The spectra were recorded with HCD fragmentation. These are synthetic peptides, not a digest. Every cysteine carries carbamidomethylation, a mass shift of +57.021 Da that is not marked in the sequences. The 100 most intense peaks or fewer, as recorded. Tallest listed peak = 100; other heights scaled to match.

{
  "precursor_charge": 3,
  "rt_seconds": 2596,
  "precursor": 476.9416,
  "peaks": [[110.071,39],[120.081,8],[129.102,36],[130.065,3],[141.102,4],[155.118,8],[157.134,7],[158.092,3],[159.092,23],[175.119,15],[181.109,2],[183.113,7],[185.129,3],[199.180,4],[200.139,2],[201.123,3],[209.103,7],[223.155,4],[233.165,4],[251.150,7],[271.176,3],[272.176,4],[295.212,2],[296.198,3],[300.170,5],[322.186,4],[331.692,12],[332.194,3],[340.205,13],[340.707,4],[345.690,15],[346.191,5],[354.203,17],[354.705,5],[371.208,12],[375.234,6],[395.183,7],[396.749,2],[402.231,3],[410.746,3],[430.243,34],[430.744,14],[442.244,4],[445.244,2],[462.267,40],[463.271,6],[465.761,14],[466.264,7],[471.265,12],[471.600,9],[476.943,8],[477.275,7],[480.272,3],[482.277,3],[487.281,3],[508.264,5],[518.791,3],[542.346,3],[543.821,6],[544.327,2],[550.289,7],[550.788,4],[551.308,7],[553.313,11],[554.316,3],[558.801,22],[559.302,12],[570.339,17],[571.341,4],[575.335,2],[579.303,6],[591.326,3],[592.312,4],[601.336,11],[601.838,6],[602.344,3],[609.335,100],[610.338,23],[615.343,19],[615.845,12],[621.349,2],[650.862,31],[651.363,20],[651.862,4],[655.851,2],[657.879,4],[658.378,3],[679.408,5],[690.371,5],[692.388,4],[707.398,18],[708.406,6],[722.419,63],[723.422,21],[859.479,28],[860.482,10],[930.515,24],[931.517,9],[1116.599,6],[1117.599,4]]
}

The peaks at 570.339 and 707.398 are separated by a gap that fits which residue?
Gap 137.059: histidine (H), residue mass 137.059.

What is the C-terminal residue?
Arginine, i.e. R.

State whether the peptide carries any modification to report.
No, none.

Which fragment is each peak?
175.119: y1+ | 375.234: y3+ | 462.267: y4+ | 609.335: y5+ | 722.419: y6+ | 859.479: y7+ | 430.243: y7++ | 930.515: y8+ | 465.761: y8++ | 1116.599: y9+ | 558.801: y9++ | 615.343: y10++ | 650.862: y11++ | 200.139: b2+ | 570.339: b5+ | 707.398: b6+ | 354.203: b6++ | 410.746: b7++ | 158.092: y1-NH3+ | 271.176: y2-NH3+ | 445.244: y4-NH3+ | 591.326: y5-H2O+ | 592.312: y5-NH3+ | 550.289: y9-NH3++ | 183.113: b2-NH3+ | 295.212: b3-H2O+ | 296.198: b3-NH3+ | 482.277: b4-NH3+ | 553.313: b5-NH3+ | 690.371: b6-NH3+ | 345.690: b6-NH3++ | 402.231: b7-NH3++ | 518.791: b9-H2O++ | 542.346: a5+ | 679.408: a6+ | 471.265: precursor-NH3+++ | 476.943: precursor+++ | 157.134: int(AL-CO) | 181.109: int(AH-CO) | 185.129: int(AL) | 201.123: int(SL) | 209.103: int(AH) | 223.155: int(HL-CO) | 251.150: int(HL) | 272.176: int(LW-CO) | 300.170: int(LW) | 322.186: int(AHL) | 371.208: int(ALW) | 395.183: int(WAH) | 442.244: int(ALWA) | 508.264: int(LWAH) | 110.071: immonium H | 120.081: immonium F | 159.092: immonium W | 346.191: b6-NH3++ 13C | 354.705: b6++ 13C | 430.744: y7++ 13C | 463.271: y4+ 13C | 466.264: y8++ 13C | 471.600: precursor-NH3+++ 13C | 477.275: precursor+++ 13C | 550.788: y9-NH3++ 13C | 554.316: b5-NH3+ 13C | 559.302: y9++ 13C | 571.341: b5+ 13C | 610.338: y5+ 13C | 615.845: y10++ 13C | 651.363: y11++ 13C | 651.862: y11++ 13C2 | 708.406: b6+ 13C | 723.422: y6+ 13C | 860.482: y7+ 13C | 931.517: y8+ 13C | 1117.599: y9+ 13C

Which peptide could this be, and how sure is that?
KALWAHLFSSLR
Assignment confidence: 99%

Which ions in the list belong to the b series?
b2, b5, b6 and b7.